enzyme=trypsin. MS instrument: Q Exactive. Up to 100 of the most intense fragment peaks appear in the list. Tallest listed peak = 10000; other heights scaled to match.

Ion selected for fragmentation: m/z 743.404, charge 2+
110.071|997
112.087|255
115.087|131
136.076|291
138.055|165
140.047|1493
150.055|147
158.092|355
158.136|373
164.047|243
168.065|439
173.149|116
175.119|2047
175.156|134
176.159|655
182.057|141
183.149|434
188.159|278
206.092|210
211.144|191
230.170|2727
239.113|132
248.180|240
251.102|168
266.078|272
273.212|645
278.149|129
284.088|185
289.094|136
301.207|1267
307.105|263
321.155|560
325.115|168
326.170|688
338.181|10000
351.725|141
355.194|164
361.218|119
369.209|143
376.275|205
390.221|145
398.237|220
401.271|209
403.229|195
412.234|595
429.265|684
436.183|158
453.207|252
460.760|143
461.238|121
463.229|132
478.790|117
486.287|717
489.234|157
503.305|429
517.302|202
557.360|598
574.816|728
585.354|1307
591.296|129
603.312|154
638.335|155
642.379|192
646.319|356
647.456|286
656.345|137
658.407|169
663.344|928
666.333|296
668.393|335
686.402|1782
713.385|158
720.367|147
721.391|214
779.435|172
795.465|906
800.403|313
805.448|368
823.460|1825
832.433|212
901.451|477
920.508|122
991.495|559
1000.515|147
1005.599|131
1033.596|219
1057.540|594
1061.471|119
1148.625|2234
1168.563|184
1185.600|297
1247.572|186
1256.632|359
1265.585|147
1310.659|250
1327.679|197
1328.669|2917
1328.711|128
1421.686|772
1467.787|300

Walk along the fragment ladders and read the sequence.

Neutral precursor mass: 1484.793 Da, from m/z 743.404 at charge 2+.

From the C-terminus, the y series, with water plus one proton (19.018) as its origin:
y1 175.119: +156.101 = R
y2 338.181: +163.062 = Y
y3 453.207: +115.026 = D
y5 663.344: +210.137 = maybe L/I + P; order not shown
y6 800.403: +137.059 = H
y7 901.451: +101.048 = T
y8 1000.515: +99.064 = V
y9 1057.540: +57.025 = G
y10 1185.600: +128.060 = Q
Intact peptide (MH+) less the final y ion: 300.20 = A with the terminal +229.16

b-ion ladder, read starting at the N-terminus, from a single proton (1.007):
b1 301.207: +300.200 = A with the terminal +229.16
b2 429.265: +128.058 = Q
b3 486.287: +57.022 = G
b4 585.354: +99.067 = V
b5 686.402: +101.048 = T
b6 823.460: +137.058 = H
b7 920.508: +97.048 = P
b8 1033.596: +113.088 = L/I
b9 1148.625: +115.029 = D
Final b -> MH+ less water: 319.17 = maybe R + Y; order not shown

[TMT6plex]-AQGVTHPIDYR is the matched peptide, and its calculated mass is 1484.794 Da. The masses do not tell L from I, so that choice is not read from the ladders.

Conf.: 99%
Marked peaks: 175.119 (y1), 338.181 (y2), 453.207 (y3), 663.344 (y5), 800.403 (y6), 901.451 (y7), 1000.515 (y8), 1057.540 (y9), 1185.600 (y10), 301.207 (b1), 429.265 (b2), 486.287 (b3), 585.354 (b4), 686.402 (b5), 823.460 (b6), 412.234 (b6^2+), 920.508 (b7), 460.760 (b7^2+), 1033.596 (b8), 517.302 (b8^2+), 1148.625 (b9), 574.816 (b9^2+), 656.345 (b10^2+), 158.092 (y1-NH3), 321.155 (y2-NH3), 436.183 (y3-NH3), 646.319 (y5-NH3), 1168.563 (y10-NH3), 668.393 (b5-H2O), 805.448 (b6-H2O), 403.229 (b6-H2O^2+), 273.212 (a1), 401.271 (a2), 557.360 (a4), 658.407 (a5), 795.465 (a6), 1005.599 (a8), 183.149 (int PI-CO), 211.144 (int PI), 239.113 (int TH), 326.170 (int PID), 463.229 (int HPID), 489.234 (int PIDY), 110.071 (imm. H), 112.087 (imm. R-NH3), 136.076 (imm. Y), 230.170 (cleaved tag)